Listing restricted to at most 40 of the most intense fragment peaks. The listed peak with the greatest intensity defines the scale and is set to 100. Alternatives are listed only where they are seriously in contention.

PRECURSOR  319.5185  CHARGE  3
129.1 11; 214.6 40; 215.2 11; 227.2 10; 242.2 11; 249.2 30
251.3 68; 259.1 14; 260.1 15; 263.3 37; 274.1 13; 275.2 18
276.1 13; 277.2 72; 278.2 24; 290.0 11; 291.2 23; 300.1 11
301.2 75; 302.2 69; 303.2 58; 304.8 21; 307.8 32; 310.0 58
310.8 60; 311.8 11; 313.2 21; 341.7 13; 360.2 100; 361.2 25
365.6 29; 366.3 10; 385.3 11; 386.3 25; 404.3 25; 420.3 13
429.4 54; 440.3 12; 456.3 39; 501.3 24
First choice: VKDLPEQK
Confidence: 99%
Molecular formula: C42H73N11O14
Mass error: -0.2 ppm
Explained intensity: 31%
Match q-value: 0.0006
Neutral mass: 955.534 Da
Order not shown by the fragments: Q7-K8
Ion assignments: y4++ (251.3), y2 (275.2), b5++ (277.2), y5++ (307.8), b6++ (341.7), y6++ (365.6), y3 (404.3), y7++ (429.4), b4 (456.3), y4 (501.3)

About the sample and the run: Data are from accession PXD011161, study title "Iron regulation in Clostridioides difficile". Sampled organism(s): Clostridioides difficile 050-P50-2011. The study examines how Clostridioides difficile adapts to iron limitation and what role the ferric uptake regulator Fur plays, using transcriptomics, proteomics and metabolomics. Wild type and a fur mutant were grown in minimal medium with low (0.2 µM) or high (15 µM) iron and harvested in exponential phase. Conditions of this sample: material: cells (cytoplasmic proteome); genotype: wild type; treatment: low iron; dose: 0.2 µM iron; time: exponential growth phase; medium: Clostridium difficile minimal medium (CDMM). The protein sample was treated with trypsin for digestion. Fragmentation by CID; spectra measured on LTQ Orbitrap Elite. Fragment m/z values are accurate only to about 0.5.